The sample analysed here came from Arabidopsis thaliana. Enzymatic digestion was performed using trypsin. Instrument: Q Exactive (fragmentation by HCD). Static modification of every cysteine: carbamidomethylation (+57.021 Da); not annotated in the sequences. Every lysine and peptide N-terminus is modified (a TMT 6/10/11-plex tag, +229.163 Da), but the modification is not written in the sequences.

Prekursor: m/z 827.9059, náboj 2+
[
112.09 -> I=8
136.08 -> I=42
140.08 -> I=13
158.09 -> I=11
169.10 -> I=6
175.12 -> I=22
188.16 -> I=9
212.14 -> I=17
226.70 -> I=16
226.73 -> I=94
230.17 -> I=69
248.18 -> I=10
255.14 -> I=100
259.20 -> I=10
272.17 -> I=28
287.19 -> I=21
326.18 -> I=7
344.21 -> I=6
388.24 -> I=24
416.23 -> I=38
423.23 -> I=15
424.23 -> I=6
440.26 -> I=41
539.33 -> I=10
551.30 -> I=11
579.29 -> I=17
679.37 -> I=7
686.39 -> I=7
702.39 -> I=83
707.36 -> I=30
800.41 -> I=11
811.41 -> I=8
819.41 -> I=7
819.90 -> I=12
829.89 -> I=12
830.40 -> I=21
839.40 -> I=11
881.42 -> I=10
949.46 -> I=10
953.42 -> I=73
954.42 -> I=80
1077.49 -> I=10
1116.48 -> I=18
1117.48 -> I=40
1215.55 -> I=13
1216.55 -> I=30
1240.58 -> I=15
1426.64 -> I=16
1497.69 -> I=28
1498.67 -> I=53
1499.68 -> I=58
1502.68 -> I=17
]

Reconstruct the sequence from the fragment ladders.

The precursor's neutral mass is 1653.797 Da, given m/z 827.9059 and charge 2+.

With water plus a proton (19.018) as the starting point, the y ladder from the C-terminus reads:
y1 175.12: +156.10 = R
y2 272.17: +97.05 = P
y4 440.26: +168.09 = tentatively A + P, order unknown
y5 539.33: +99.07 = V
y6 702.39: +163.06 = Y
MH+ minus the last y ion: 952.41 = a stretch of undetermined residues

The b ions, taken from the N-terminus, build up from a proton (1.007):
b1 287.19: +286.18 = G with the terminal +229.16
b2 416.23: +129.04 = E
b3 579.29: +163.06 = Y
b4 707.36: +128.07 = Q
b6 953.42: +246.06 = tentatively D + M, order unknown
b7 1116.48: +163.06 = Y
b8 1215.55: +99.07 = V

These singly charged ions give only part of the sequence: GEYQ[246.06 Da]YV[168.09 Da]PR.

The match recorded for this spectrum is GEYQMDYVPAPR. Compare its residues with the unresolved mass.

246.06: MD, 246.067 by calculation
168.09: PA, 168.090 by calculation
The peptide's calculated mass is 1653.802 Da.

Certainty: 99%
Fragment annotation:
| m/z | ion |
|---|---|
| 112.09 | immonium R-NH3 |
| 136.08 | immonium Y |
| 158.09 | y1-NH3 |
| 169.10 | int(PA) |
| 175.12 | y1 |
| 230.17 | whole tag |
| 255.14 | y2-NH3 |
| 259.20 | a1 |
| 272.17 | y2 |
| 287.19 | b1 |
| 326.18 | y3-NH3 |
| 388.24 | a2 |
| 416.23 | b2 |
| 423.23 | y4-NH3 |
| 424.23 | y4-NH3 13C |
| 440.26 | y4 |
| 539.33 | y5 |
| 551.30 | a3 |
| 579.29 | b3 |
| 679.37 | a4 |
| 702.39 | y6 |
| 707.36 | b4 |
| 953.42 | b6 |
| 954.42 | b6 13C |
| 1116.48 | b7 |
| 1215.55 | b8 |